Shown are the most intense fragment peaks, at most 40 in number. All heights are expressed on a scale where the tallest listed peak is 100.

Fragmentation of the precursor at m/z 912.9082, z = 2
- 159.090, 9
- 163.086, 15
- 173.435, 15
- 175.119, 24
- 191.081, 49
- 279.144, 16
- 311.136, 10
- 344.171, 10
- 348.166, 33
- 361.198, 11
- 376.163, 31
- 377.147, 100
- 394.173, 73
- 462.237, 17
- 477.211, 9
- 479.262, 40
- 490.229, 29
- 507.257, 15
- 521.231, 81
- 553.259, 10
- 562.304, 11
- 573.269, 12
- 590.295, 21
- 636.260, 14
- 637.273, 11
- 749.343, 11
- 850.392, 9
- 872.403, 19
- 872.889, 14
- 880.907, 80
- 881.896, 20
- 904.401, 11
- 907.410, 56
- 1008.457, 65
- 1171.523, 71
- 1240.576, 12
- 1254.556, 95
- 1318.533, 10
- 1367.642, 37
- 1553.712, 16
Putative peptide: KGADIM[Oxidation]YTGTLDC[Carbamidomethyl]WR plus a sodium ion in place of a proton (+21.982 Da), site not determined, probability 0.90
Precursor neutral mass: 1823.802 Da
Annotated peaks: Imm-W at 159.090 | y1 at 175.119 | y2-NH3 at 344.171 | y2 at 361.198 | b4-H2O at 376.163 | b4-NH3 at 377.147 | b4 at 394.173 | a5 at 479.262 | b5-NH3 at 490.229 | b5 at 507.257 | y3 at 521.231 | b6-CH4SO at 590.295 | y4 at 636.260 | b6-NH3 at 637.273 | y5 at 749.343 | y6 at 850.392 | prec-CH4SO^2+ at 880.907 | prec-NH3^2+ at 904.401 | y7 at 907.410 | y8 at 1008.457 | y9 at 1171.523 | y10-CH4SO at 1254.556 | y11-CH4SO at 1367.642

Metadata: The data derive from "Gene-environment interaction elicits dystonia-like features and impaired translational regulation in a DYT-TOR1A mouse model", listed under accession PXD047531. Sampled organism(s): Mus musculus. Sample conditions: material: cerebral cortex; treatment: naive (no nerve injury); fraction: 5. Protease used: trypsin. The peptide ions were fragmented by HCD; the mass spectrometer was Orbitrap Fusion.